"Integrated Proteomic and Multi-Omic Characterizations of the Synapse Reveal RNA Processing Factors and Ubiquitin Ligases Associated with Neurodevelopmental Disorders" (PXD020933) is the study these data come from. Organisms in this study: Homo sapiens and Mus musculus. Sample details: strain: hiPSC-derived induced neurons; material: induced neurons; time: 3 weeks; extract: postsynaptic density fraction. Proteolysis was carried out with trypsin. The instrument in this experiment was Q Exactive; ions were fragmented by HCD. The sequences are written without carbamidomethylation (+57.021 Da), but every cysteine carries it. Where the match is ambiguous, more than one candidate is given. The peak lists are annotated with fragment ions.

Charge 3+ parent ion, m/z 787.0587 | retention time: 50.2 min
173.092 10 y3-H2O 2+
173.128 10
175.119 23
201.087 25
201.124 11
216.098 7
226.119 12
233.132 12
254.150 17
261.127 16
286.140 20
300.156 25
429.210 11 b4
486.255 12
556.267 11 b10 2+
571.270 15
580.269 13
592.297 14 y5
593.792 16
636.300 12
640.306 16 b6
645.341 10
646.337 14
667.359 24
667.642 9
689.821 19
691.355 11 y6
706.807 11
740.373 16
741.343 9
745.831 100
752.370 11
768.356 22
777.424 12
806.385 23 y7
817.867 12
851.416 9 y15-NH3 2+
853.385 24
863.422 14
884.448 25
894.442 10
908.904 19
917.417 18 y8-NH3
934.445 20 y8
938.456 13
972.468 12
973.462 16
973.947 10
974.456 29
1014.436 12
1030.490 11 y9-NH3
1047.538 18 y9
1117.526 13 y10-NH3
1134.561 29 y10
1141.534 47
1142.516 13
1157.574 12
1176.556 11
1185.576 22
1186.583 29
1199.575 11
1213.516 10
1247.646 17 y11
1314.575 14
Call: GNKEPNPM[Oxidation]VQLSIQDVTQESK isolated at M+1
Probability correct: 0.90
Lower-ranked matches: -
Modifications: oxidation on M8 | Elemental formula: C98H164N28O37S | Calculated mass: 2357.1533 Da | Backbone bonds with an ion: 9 of 20